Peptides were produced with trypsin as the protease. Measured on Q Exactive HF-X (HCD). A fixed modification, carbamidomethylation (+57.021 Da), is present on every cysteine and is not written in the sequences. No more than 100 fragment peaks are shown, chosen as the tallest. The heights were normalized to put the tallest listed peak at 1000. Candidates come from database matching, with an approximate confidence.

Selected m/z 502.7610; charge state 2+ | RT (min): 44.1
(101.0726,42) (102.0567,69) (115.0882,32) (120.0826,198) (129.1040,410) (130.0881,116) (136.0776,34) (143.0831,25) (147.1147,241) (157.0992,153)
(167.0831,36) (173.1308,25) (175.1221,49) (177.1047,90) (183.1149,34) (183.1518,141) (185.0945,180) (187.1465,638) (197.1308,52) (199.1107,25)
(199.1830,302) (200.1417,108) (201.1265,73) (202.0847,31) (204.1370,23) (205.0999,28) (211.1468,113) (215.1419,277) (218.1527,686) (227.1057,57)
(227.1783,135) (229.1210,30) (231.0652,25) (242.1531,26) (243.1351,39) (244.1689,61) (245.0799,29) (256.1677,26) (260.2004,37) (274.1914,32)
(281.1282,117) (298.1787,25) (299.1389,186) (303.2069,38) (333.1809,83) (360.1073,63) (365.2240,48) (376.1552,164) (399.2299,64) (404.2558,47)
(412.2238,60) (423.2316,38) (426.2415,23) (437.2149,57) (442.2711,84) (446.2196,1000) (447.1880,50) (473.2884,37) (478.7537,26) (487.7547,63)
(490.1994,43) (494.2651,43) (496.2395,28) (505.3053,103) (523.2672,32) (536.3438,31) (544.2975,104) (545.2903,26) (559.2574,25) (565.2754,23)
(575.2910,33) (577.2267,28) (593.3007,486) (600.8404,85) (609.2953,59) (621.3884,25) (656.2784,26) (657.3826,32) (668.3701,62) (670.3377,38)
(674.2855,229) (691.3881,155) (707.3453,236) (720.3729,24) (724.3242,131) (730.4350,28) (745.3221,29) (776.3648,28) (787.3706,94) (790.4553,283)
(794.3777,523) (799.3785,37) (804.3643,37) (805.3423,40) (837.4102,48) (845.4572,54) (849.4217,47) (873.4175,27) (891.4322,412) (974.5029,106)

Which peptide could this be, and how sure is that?
IPSNPYDAK (prob. 99%)

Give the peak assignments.
m/z 129.1040: y1-H2O
m/z 130.0881: y1-NH3
m/z 136.0776: immonium Y
m/z 147.1147: y1
m/z 157.0992: int PS-CO
m/z 167.0831: int PS-H2O
m/z 183.1518: a2
m/z 185.0945: int PS
m/z 200.1417: y2-H2O
m/z 201.1265: y2-NH3
m/z 202.0847: int SN
m/z 211.1468: b2
m/z 218.1527: y2
m/z 281.1282: int PSN-H2O
m/z 298.1787: b3
m/z 299.1389: int PSN
m/z 333.1809: y3
m/z 376.1552: int PYD
m/z 412.2238: b4
m/z 437.2149: y8-H2O++
m/z 446.2196: y8++
m/z 490.1994: int NPYD
m/z 559.2574: int PSNPY
m/z 575.2910: y5-H2O
m/z 593.3007: y5
m/z 674.2855: int PSNPYD
m/z 707.3453: y6
m/z 776.3648: y7-H2O
m/z 787.3706: b7
m/z 794.3777: y7
m/z 873.4175: y8-H2O
m/z 891.4322: y8

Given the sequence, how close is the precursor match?
The calculated m/z comes out at 502.7560, for an error of +9.9 ppm.